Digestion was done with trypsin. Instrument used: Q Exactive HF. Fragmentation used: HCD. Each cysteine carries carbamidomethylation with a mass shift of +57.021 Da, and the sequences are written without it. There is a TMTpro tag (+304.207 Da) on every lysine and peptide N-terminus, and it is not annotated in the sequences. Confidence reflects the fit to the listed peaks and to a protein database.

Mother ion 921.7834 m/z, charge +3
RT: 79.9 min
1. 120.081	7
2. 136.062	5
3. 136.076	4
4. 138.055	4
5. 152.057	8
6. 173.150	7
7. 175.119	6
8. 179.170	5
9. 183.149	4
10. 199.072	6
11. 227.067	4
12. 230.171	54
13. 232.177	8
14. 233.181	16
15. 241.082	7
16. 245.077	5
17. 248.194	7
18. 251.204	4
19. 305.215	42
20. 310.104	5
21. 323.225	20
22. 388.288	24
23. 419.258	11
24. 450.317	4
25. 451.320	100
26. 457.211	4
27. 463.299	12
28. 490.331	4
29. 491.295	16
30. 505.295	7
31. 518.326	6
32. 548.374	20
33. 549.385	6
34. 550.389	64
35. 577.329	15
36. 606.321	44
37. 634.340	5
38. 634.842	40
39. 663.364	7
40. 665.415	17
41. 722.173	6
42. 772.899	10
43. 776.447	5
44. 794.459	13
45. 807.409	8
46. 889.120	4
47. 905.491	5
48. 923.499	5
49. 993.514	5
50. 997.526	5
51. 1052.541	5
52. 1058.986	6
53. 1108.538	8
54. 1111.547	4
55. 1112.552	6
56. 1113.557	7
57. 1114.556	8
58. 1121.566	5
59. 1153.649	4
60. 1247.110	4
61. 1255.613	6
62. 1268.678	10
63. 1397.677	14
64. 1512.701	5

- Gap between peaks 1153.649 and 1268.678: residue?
  With a residue mass of 115.027, aspartate (D) matches the gap of 115.029.

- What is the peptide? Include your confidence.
  - WDKDDFES(ph)EEEDVK (firm)

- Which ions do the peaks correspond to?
  451.320 -> y1, 550.389 -> y2, 665.415 -> y3, 794.459 -> y4, 923.499 -> y5, 1052.541 -> y6, 491.295 -> b1, 606.321 -> b2, 1153.649 -> b4, 577.329 -> b4++, 1268.678 -> b5, 634.842 -> b5++, 772.899 -> b7++, 776.447 -> y4-H2O, 905.491 -> y5-H2O, 1121.566 -> y7-H3PO4, 1397.677 -> y9-H3PO4, 1512.701 -> y10-H3PO4, 807.409 -> b8-H3PO4++, 463.299 -> a1, 889.120 -> parent-H3PO4+++, 227.067 -> internal ED-H2O, 245.077 -> internal ED, 663.364 -> internal DKD, 120.081 -> imm(F), 305.215 -> cleaved tag

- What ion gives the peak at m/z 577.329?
  What appears at m/z 577.329 is b4++, namely the first 4 residues (WDKD), charge 2+.

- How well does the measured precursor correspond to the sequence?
  Theoretical m/z 921.7788; mass error +5.0 ppm.

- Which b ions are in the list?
  b1, b2, b4, b5 and b7.